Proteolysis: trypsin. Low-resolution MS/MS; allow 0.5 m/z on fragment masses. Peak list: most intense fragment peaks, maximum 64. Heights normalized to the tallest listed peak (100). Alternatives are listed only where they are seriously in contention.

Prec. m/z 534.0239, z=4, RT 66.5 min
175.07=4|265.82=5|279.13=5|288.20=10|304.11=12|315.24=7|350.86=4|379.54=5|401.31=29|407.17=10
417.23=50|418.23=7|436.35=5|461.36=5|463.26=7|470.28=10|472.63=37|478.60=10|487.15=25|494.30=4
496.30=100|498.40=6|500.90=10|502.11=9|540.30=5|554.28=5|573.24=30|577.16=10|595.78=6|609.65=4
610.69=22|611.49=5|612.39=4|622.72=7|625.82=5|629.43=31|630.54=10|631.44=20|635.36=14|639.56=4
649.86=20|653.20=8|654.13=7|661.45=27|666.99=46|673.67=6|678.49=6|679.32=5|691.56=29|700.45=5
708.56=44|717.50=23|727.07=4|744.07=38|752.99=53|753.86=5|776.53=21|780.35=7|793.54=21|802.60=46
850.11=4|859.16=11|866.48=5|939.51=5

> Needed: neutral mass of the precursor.
2132.066 Da; that is (m/z − 1.00728) times 4.

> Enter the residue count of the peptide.
19 residues in total.

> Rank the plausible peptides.
DRDSHFIFGDAATAVIIER
Assignment confidence: very strong
Also possible: none close

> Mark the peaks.
175.07: y1; 265.82: y4++; 304.11: y2; 350.86: y6++; 401.31: y7++; 417.23: y3; 418.23: y3 13C; 472.63: y9++; 478.60: b13+++; 573.24: b16+++; 595.78: b10++; 610.69: b17+++; 629.43: y5; 630.54: y5 13C; 631.44: b11++; 666.99: b12++; 700.45: y6; 708.56: b13-H2O++; 717.50: b13++; 744.07: b14-H2O++; 752.99: b14++; 793.54: b15-H2O++; 802.60: b15++; 859.16: b16++

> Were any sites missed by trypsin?
1 missed: after R2.

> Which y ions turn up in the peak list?
y1, y2, y3, y4, y5, y6, y7 and y9.

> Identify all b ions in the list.
b10, b11, b12, b13, b14, b15, b16 and b17.

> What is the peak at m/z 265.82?
At m/z 265.82: y4++, corresponding to the last 4 residues (IIER), charge 2+.